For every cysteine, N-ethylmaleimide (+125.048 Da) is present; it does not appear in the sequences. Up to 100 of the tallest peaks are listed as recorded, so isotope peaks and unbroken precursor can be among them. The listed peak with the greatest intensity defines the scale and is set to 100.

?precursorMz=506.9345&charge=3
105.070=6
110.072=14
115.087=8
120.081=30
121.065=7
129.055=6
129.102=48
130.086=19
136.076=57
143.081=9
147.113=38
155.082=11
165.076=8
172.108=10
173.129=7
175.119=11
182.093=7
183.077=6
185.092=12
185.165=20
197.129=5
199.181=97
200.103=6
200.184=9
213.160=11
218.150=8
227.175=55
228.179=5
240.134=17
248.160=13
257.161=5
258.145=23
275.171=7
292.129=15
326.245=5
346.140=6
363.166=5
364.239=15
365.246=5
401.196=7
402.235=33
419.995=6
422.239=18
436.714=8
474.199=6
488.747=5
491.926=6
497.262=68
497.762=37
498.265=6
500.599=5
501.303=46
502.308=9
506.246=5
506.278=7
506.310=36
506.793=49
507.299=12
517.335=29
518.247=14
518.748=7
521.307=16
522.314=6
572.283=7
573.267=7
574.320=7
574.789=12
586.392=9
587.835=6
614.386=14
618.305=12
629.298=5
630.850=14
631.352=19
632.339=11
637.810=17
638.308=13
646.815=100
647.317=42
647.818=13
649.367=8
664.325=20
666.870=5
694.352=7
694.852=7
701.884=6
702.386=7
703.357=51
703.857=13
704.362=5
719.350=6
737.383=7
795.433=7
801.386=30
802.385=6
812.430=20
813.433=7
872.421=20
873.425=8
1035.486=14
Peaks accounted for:
y1 147.113
y2 248.160
y6 664.325
y7 801.386
y7(2+) 401.196
y8 872.421
y8(2+) 436.714
y9 1035.486
y9(2+) 518.247
y10(2+) 574.789
y11(2+) 618.305
y12(2+) 646.815
y13(2+) 703.357
b2 227.175
y1-18 129.102
y1-17 130.086
y12-18(2+) 637.810
y13-18(2+) 694.352
a2 199.181
LGS-18 internal 240.134
LGS internal 258.145
Imm-H 110.072
Imm-Y 136.076
a2 13C 200.184
b2 13C 228.179
y9(2+) 13C 518.748
y12-18(2+) 13C 638.308
y12(2+) 13C 647.317
y12(2+) 13C2 647.818
y13-18(2+) 13C 694.852
y13(2+) 13C 703.857
y13(2+) 13C2 704.362
y7 13C 802.385
y8 13C 873.425
Suggested sequence: ILGSLYAHSNSQTK, probability 99%
Elemental formula: C66H107N19O22 | Calculated monoisotopic mass: 1517.7838 Da | Precursor error: -1.4 ppm | Share of listed intensity explained: 50% | Backbone bonds with an ion: 10 of 13 | Protein match: Ctr9, isoform A (Ctr9, Q7K0X3) | Position in protein: 380-393 | Order not fixed by the main ion series: S9-Q12
Likely also present: QAYQVFQK [z=2] - b2 200.103, y2 275.171, b3 363.166, y3 422.239, y4 521.307, y5 649.367, y6 812.430

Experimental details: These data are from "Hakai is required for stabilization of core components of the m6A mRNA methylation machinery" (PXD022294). This one is from Drosophila melanogaster. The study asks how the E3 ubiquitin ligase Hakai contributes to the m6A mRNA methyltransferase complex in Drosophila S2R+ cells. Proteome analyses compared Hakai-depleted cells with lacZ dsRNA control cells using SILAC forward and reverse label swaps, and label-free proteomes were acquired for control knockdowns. Conditions of this sample: strain: S2R+; material: cells; genotype: control knockdown (lacZ dsRNA). Proteins were cut into peptides with trypsin. Precursors were fragmented using HCD; instrument: Q Exactive Plus.